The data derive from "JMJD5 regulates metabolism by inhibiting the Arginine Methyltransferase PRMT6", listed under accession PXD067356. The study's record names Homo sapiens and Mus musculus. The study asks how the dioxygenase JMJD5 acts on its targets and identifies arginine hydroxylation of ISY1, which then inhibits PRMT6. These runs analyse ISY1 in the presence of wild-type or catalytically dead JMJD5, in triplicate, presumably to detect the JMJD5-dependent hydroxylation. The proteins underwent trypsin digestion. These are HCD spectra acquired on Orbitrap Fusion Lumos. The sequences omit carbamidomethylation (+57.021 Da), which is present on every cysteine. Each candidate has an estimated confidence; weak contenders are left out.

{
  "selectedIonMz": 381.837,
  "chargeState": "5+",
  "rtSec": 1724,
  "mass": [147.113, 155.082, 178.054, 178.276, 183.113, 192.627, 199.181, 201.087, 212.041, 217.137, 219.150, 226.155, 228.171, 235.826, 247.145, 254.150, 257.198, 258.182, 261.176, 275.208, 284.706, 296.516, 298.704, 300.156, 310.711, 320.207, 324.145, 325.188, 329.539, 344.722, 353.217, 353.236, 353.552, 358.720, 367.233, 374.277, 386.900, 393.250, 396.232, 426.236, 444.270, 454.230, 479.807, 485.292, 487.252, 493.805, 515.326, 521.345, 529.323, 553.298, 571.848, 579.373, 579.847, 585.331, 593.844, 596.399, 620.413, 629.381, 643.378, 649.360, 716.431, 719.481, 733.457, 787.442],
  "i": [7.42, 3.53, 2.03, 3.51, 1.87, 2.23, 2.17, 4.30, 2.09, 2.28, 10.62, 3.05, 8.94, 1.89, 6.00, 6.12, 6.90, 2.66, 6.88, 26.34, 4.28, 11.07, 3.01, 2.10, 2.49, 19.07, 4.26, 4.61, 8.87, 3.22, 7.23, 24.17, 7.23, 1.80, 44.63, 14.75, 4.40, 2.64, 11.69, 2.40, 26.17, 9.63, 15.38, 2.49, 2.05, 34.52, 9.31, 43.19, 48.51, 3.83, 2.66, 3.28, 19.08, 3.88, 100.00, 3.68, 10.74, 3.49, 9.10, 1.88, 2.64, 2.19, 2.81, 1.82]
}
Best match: RARLVHPGVAEVVFVKK, probability 99%
PTMs: none
Matched intensity: 79%
Bond coverage: 12 of 16
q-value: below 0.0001
Precursor neutral mass: 1904.149 Da
Peak annotations: y1 = 147.113 | int(PG) = 155.082 | b3(2+) = 192.627 | int(AE) = 201.087 | int(VF-CO) = 219.150 | int(VK) = 228.171 | int(VF) = 247.145 | int(PGV) = 254.150 | y2-H2O = 257.198 | y2-NH3 = 258.182 | y4(2+) = 261.176 | y2 = 275.208 | b8(3+) = 296.516 | b5(2+) = 298.704 | int(VAE) = 300.156 | y5(2+) = 310.711 | int(PGVA) = 325.188 | b9(3+) = 329.539 | b10(3+) = 353.217 | b10(3+) isotope = 353.552 | b6-NH3(2+) = 358.720 | b6(2+) = 367.233 | y3 = 374.277 | b11(3+) = 396.232 | b8(2+) = 444.270 | int(PGVAE) = 454.230 | b9-NH3(2+) = 485.292 | b9(2+) = 493.805 | y4 = 521.345 | b10(2+) = 529.323 | int(PGVAEV) = 553.298 | b5-NH3 = 579.373 | b11-NH3(2+) = 585.331 | b11(2+) = 593.844 | b5 = 596.399 | y5 = 620.413 | b12(2+) = 643.378 | b6-NH3 = 716.431 | y6 = 719.481 | b6 = 733.457